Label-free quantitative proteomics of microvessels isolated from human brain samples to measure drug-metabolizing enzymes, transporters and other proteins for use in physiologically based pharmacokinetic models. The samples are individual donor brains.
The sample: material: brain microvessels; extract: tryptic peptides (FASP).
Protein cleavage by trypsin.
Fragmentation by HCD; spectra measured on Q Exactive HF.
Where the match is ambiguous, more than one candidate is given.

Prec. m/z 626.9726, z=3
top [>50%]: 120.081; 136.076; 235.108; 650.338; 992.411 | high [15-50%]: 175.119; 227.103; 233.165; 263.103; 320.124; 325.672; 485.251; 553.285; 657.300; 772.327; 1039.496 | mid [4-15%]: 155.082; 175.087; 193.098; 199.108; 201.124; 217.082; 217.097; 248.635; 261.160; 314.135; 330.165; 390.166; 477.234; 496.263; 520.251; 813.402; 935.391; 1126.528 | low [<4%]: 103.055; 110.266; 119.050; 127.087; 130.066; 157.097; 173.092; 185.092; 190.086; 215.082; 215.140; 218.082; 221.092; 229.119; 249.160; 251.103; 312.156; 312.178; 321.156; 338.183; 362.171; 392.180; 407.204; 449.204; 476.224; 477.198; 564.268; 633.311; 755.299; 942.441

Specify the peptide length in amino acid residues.
Number of residues: 16.

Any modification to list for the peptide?
Negative.

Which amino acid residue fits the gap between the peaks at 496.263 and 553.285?
The residue mass of glycine (G) is 57.021, which matches the gap of 57.022.

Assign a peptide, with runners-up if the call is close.
FLTDLYSPEYPGPSHR
Assignment confidence: 99%

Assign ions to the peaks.
120.081 imm(F), 127.087 int PG-CO, 136.076 imm(Y), 155.082 int PG, 157.097 int SP-CO, 175.119 y1, 185.092 int SP, 199.108 int PE-CO, 201.124 int DL-CO, 215.140 int LT, 217.082 int TD, 227.103 int PE, 229.119 int DL, 233.165 a2, 248.635 y4^2, 251.103 int YS, 261.160 b2, 312.156 int LTD-H2O, 312.178 y2, 314.135 int SPE, 325.672 y6^2, 330.165 int LTD, 390.166 int PEY, 392.180 int DLY, 407.204 y7^2, 476.224 int PGPSH, 477.198 int YSPE, 477.234 b4, 496.263 y4, 520.251 y9^2, 553.285 y5, 633.311 y6-NH3, 650.338 y6, 813.402 y7, 942.441 y8, 1039.496 y9, 1126.528 y10

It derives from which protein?
Septin-7 (SEPTIN7, Q16181), residues 71 to 86.

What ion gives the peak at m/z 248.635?
m/z 248.635 is assigned as y4^2, that is, the last 4 residues (PSHR), charge 2+.